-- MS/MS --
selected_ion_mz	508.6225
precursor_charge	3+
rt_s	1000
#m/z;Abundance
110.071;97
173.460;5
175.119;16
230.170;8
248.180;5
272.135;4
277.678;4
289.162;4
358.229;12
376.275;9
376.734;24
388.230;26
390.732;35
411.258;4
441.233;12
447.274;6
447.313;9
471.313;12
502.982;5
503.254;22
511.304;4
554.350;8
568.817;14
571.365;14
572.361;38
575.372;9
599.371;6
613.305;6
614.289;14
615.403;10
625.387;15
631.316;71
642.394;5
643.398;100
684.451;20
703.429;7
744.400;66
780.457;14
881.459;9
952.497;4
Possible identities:
  [+229.1629]-QLTAHLQDVNR - confident, 99%
Mods: a TMT 6/10/11-plex tag on the N-terminus
Formula: C62[13C]4H111N20[15N]O20
Precursor error: +2.5 ppm
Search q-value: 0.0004
Protein: Dynactin subunit 1 (DCTN1, Q14203)
Organism: Homo sapiens
Measured neutral mass: 1522.846 Da
Stretches of unproven order: none
Fragment assignments: [(110.071, "imm. H"), (175.119, "y1"), (230.170, "cleaved tag"), (272.135, "y2-NH3"), (289.162, "y2"), (358.229, "b1"), (388.230, "y3"), (390.732, "b5²⁺"), (441.233, "y7²⁺"), (447.274, "b6²⁺"), (471.313, "b2"), (503.254, "y4"), (511.304, "b7²⁺"), (554.350, "b3-H2O"), (568.817, "b8²⁺"), (572.361, "b3"), (613.305, "y5-H2O"), (614.289, "y5-NH3"), (615.403, "a4"), (625.387, "b4-H2O"), (631.316, "y5"), (643.398, "b4"), (744.400, "y6"), (780.457, "b5"), (881.459, "y7"), (952.497, "y8")]

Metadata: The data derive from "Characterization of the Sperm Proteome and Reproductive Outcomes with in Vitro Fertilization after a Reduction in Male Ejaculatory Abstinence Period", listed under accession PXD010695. The origin of the sample is Homo sapiens. Conditions of this sample: material: sperm from semen; clinical group: normal. The enzyme used for digestion was trypsin. Acquired on Orbitrap Fusion with HCD.